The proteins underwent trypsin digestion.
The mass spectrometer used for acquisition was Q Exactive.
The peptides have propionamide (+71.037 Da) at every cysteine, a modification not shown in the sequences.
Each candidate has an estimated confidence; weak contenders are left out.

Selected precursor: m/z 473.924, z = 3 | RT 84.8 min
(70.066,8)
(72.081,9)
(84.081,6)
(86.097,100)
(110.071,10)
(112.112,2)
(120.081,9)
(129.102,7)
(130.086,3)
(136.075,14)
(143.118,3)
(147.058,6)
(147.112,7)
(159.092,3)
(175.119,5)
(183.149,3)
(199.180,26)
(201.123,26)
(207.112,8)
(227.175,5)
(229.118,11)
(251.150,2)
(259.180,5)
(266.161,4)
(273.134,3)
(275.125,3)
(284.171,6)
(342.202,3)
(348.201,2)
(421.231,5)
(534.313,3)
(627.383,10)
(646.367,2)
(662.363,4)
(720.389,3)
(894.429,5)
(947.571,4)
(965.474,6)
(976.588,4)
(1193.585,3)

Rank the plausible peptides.
LLDIACWIHHK, confident

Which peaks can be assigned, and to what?
84.08 -> Imm-K-NH3 | 86.10 -> Imm-L/I | 110.07 -> Imm-H | 129.10 -> y1-H2O | 130.09 -> y1-NH3 | 147.11 -> y1 | 159.09 -> Imm-W | 199.18 -> a2 | 201.12 -> internal LD-CO | 227.18 -> b2 | 229.12 -> internal LD | 251.15 -> internal IH | 266.16 -> y2-H2O | 275.13 -> internal HH | 284.17 -> y2 | 342.20 -> b3 | 421.23 -> y3 | 534.31 -> y4 | 720.39 -> y5 | 894.43 -> y6 | 965.47 -> y7 | 1193.59 -> y9

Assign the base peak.
Assignment for m/z 86.097: Imm-L/I, i.e. the immonium ion of leucine or isoleucine.

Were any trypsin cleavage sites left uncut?
It has none.

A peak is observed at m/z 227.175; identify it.
m/z 227.175 = b2; the first 2 residues (LL), charge 1+.

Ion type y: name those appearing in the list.
y1, y2, y3, y4, y5, y6, y7 and y9.